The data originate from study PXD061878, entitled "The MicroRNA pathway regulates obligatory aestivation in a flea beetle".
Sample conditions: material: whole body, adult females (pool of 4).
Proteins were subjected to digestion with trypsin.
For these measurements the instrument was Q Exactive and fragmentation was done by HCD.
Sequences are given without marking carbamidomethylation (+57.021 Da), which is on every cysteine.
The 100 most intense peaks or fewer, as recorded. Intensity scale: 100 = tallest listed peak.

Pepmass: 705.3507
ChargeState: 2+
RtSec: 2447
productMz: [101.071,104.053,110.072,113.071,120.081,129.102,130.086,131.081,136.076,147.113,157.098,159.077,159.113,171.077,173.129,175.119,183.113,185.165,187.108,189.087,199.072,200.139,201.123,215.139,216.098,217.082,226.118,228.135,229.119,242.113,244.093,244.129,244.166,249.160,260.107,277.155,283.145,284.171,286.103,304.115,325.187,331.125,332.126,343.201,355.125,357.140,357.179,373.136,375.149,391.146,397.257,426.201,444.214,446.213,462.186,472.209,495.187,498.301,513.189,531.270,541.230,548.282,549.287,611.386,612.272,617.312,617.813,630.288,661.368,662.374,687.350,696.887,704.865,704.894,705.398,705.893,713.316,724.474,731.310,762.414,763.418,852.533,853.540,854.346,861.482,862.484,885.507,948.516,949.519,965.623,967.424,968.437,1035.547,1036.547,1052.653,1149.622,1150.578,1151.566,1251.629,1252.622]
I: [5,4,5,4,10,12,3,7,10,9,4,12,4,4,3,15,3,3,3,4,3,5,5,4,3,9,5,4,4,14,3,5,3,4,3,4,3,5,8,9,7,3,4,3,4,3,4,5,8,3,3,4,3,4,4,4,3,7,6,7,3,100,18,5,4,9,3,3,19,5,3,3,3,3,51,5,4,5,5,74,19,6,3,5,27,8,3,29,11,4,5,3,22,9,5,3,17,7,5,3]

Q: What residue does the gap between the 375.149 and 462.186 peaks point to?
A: The observed gap, 87.037, agrees with the residue mass of serine (S), 87.032.

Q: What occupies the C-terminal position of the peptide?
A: Arginine (R).

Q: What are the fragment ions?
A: y1 +R 175.119 | y4 +PFE 548.282 | y5 +I 661.368 | y6 +T 762.414 | y7 +V 861.482 | y8 +S 948.516 | y9 +S 1035.547 | y10 +D 1150.578 | y11 +T 1251.629 | b2 +AS 159.077 | b4 +TD 375.149 | b5 +S 462.186 | y11-H2O²⁺ 617.312 | b3-H2O 242.113 | b4-H2O 357.140 | a2 131.081 | SV-CO internal 159.113 | ST-H2O internal 171.077 | VT-CO internal 173.129 | VT-H2O internal 183.113 | SV internal 187.108 | ST internal 189.087 | TD-H2O internal 199.072 | VT internal 201.123 | TI internal 215.139 | TD internal 217.082 | STD-H2O internal 286.103 | STD internal 304.115 | STDS internal 391.146 | F immonium 120.081 | y4 13C 549.287 | y11-H2O²⁺ 13C 617.813 | y5 13C 662.374 | y6 13C 763.418 | y7 13C 862.484 | y8 13C 949.519 | y9 13C 1036.547 | y11 13C 1252.622

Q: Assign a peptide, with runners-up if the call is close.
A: ASTDSSVTIPFER (high)

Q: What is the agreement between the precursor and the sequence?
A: With a calculated m/z of 705.3490, the error comes to +2.4 ppm.